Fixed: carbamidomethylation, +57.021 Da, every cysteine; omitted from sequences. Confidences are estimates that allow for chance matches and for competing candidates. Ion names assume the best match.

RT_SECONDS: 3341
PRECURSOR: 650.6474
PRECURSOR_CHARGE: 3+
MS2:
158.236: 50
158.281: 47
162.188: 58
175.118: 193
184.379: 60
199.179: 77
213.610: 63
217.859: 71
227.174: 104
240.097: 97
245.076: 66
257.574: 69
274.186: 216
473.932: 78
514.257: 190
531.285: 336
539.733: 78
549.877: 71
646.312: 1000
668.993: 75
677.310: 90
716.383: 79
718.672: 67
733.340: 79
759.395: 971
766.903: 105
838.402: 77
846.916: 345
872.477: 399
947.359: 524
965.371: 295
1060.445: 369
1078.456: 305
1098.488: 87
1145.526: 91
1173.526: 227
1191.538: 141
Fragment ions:
- 175.118: y1+
- 199.179: int LL-CO
- 227.174: int LL
- 240.097: b2-H2O+
- 245.076: int DE
- 274.186: y2+
- 514.257: y4-NH3+
- 531.285: y4+
- 539.733: b8++
- 646.312: y5+
- 759.395: y6+
- 766.903: y12++
- 838.402: y13-NH3++
- 846.916: y13++
- 872.477: y7+
- 947.359: b7-H2O+
- 965.371: b7+
- 1060.445: b8-H2O+
- 1078.456: b8+
- 1173.526: b9-H2O+
- 1191.538: b9+
Interpretation: EQCFRDELLLDQEVR
Certainty: very strong
Modified residues: only the fixed ones
Formula: C82H132N24O29S
Error: -5.6 ppm
Cleavages seen: 9 of 14
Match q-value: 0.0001
Protein's organism: Mus musculus
Observed mass: 1948.920 Da
Stretches of unproven order: E1-Q2, F4-E7, Q12-E13

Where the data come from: Species: Mus musculus. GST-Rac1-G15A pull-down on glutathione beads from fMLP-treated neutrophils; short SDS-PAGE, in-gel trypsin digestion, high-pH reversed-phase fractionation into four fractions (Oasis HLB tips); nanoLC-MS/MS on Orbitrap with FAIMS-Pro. Sample details: material: neutrophils; treatment: fMLP; bait GST-Rac1-G15A; extract: GST-Rac1-G15A pull-down, high-pH reversed-phase fractions. Digestion: trypsin. Spectra from Orbitrap Fusion Lumos, fragmentation method HCD.